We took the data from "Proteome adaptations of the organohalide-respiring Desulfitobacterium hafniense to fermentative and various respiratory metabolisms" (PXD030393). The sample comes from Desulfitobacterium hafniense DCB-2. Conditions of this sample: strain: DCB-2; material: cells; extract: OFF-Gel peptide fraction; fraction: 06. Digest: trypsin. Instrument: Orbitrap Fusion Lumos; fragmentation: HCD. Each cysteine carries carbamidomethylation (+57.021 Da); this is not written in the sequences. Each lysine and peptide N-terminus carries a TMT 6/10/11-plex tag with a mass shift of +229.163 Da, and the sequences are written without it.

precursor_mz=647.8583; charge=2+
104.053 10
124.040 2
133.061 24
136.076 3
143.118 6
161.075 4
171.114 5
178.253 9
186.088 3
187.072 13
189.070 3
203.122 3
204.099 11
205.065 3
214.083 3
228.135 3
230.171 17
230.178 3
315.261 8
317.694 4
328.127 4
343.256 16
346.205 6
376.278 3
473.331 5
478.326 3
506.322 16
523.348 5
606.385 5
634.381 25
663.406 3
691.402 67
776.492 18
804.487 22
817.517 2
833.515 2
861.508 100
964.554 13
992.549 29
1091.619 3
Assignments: 104.053 [imm(M)], 133.061 [y1], 136.076 [imm(Y)], 143.118 [internal-GI-CO], 161.075 [internal-GM-CO], 171.114 [internal-GI], 186.088 [y2-H2O], 187.072 [y2-NH3], 189.070 [internal-GM], 204.099 [y2], 228.135 [internal-GIG], 230.171 [whole tag], 315.261 [a1], 343.256 [b1], 478.326 [a2], 506.322 [b2], 606.385 [a3], 634.381 [b3], 663.406 [a4], 691.402 [b4], 776.492 [a5], 804.487 [b5], 833.515 [a6], 861.508 [b6], 964.554 [a7], 992.549 [b7], 1091.619 [b8]
Suggested sequence: LYQGIGMVAN
Confidence in the match: 0.99
Modified residues: only the fixed ones
Elemental formula: C55[13C]4H96N13[15N]O16S
Monoisotopic mass: 1293.6954 Da
Bond coverage: 9 of 9
Protein match: Peptidoglycan-binding LysM (Dhaf_2242, B8FSR2)
Location: 141-150
Taxon: Desulfitobacterium hafniense
Cleavage: one end was not made by the enzyme